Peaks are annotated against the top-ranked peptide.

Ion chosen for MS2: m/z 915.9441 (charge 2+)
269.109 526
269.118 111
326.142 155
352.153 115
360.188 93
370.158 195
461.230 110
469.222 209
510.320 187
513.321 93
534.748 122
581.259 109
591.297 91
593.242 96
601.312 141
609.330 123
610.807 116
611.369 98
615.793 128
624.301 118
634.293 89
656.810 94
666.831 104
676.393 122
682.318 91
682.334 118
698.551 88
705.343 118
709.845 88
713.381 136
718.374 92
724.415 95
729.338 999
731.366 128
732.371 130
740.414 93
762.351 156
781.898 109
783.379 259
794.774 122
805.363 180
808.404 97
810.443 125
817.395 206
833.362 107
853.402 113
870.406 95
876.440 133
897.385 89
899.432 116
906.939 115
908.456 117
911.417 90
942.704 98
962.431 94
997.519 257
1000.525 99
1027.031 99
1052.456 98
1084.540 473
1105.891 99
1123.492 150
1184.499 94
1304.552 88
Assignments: [(269.109, "y(2)"), (352.153, "y(3)-H2O"), (360.188, "internal-PYV"), (370.158, "y(3)"), (469.222, "y(4)"), (510.320, "b(5)"), (611.369, "b(6)"), (729.338, "y(6)"), (740.414, "b(7)"), (906.939, "parent-H2O²⁺"), (997.519, "b(10)-H2O"), (1084.540, "b(11)-H2O")]
Proposed peptides:
1. TLPVVTESSTSPYVTSY (prob. 90%)
Precursor mass error: -10.8 ppm
Explained intensity: 36%
Bond coverage: 7 of 16
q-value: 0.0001
Peptide ends: one end was not made by the enzyme
Order taken from the database: T1-V5, S8-S11, P12-Y13, S16-Y17

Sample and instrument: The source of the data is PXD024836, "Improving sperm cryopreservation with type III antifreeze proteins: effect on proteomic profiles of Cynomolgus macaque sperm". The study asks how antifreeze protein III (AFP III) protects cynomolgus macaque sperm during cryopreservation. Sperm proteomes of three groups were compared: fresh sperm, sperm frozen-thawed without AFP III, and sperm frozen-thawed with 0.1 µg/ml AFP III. Proteins were digested with trypsin. Instrument | timsTOF Pro.